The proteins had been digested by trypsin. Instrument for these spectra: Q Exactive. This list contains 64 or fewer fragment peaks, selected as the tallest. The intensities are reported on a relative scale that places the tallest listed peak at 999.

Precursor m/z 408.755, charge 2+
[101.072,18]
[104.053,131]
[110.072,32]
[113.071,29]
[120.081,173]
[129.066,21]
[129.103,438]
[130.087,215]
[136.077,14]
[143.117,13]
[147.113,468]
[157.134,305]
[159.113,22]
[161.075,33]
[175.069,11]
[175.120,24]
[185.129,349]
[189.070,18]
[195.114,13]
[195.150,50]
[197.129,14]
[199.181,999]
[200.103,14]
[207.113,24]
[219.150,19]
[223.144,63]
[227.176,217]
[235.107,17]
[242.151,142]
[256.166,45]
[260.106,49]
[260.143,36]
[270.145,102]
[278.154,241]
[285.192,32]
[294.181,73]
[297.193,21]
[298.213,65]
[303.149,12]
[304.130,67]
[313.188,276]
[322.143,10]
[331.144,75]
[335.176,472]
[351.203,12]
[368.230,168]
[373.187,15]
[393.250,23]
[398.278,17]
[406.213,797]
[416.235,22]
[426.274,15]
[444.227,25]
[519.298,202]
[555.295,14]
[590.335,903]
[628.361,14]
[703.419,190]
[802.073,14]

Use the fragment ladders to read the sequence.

The precursor sits at m/z 408.755 with charge 2+, so the neutral mass is 815.495 Da.

y ions in order from the C-terminus, measured from water plus a proton (19.018):
y1 147.113: +128.095 = K
y2 278.154: +131.041 = M
y3 335.176: +57.022 = G
y4 406.213: +71.037 = A
y5 519.298: +113.085 = L/I
y6 590.335: +71.037 = A
y7 703.419: +113.084 = L/I
Between the last y ion and the whole peptide (MH+): 113.08 = L/I

b series read N-terminus first; origin at a proton (1.007):
b2 227.176: +226.169 = tentatively L/I + L/I
b3 298.213: +71.037 = A

Match = IIAIAGMK, mass (calc.) = 815.494 Da. Note that the steps do not separate L from I.

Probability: 99%
Interpreted peaks:
m/z 101.072: int AG-CO
m/z 104.053: immonium M
m/z 129.066: int AG
m/z 129.103: y1-H2O+
m/z 130.087: y1-NH3+
m/z 147.113: y1+
m/z 157.134: int IA-CO
m/z 161.075: int GM-CO
m/z 185.129: int IA
m/z 189.070: int GM
m/z 199.181: a2+
m/z 227.176: b2+
m/z 242.151: int IAG
m/z 256.166: int AIA
m/z 260.106: int AGM
m/z 260.143: y2-H2O+
m/z 278.154: y2+
m/z 298.213: b3+
m/z 313.188: int AIAG
m/z 335.176: y3+
m/z 406.213: y4+
m/z 519.298: y5+
m/z 590.335: y6+
m/z 703.419: y7+